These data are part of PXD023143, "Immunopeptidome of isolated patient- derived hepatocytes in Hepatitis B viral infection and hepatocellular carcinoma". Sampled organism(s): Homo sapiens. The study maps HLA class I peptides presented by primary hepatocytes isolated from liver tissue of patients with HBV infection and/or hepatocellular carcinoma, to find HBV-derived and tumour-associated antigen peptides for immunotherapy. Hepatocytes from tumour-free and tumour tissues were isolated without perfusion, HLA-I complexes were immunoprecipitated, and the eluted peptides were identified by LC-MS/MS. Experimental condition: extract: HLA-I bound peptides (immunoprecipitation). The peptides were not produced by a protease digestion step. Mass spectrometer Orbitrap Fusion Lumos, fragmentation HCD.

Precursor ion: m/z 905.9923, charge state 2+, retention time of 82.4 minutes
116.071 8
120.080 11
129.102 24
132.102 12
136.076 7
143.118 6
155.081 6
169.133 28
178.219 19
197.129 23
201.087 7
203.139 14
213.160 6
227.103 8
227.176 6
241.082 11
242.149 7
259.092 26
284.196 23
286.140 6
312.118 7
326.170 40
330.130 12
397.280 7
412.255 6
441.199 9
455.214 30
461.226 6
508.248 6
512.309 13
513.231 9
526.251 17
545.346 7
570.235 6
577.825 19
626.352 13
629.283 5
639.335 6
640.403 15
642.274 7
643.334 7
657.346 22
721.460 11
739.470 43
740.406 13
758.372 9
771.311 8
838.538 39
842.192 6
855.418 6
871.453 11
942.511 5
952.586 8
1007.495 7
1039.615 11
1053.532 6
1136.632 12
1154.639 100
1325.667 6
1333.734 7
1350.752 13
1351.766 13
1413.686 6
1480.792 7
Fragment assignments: 132.102 (y1), 203.139 (y2), 461.226 (y4), 657.346 (y6), 284.196 (b3), 397.280 (b4), 512.309 (b5), 640.403 (b6), 739.470 (b7), 838.538 (b8), 952.586 (b9), 1039.615 (b10), 1154.639 (b11), 577.825 (b11++), 626.352 (b12++), 1350.752 (b13), 740.406 (b14++), 639.335 (y6-H2O), 721.460 (b7-H2O), 1136.632 (b11-H2O), 1333.734 (b13-NH3), 143.118 (a2), 169.133 (internal PV-CO), 197.129 (internal PV), 201.087 (internal EA), 227.176 (internal IL), 241.082 (internal EE-H2O), 259.092 (internal EE), 312.118 (internal EEA-H2O), 326.170 (internal PVE), 330.130 (internal EEA), 441.199 (internal DPVE), 455.214 (internal PVEE), 526.251 (internal PVEEA), 1351.766 (b13 M+1)
Ranking:
  LGILDKVVNSDPVEEAI - 99%
Modified residues: none | Elemental formula: C80H135N19O28 | Calculated mass: 1809.9724 Da | Mass error: -1.3 ppm | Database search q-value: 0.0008 | Protein match: Peroxisomal bifunctional enzyme (EHHADH, Q08426) | Protein's organism: Homo sapiens | Precursor neutral mass: 1809.970 Da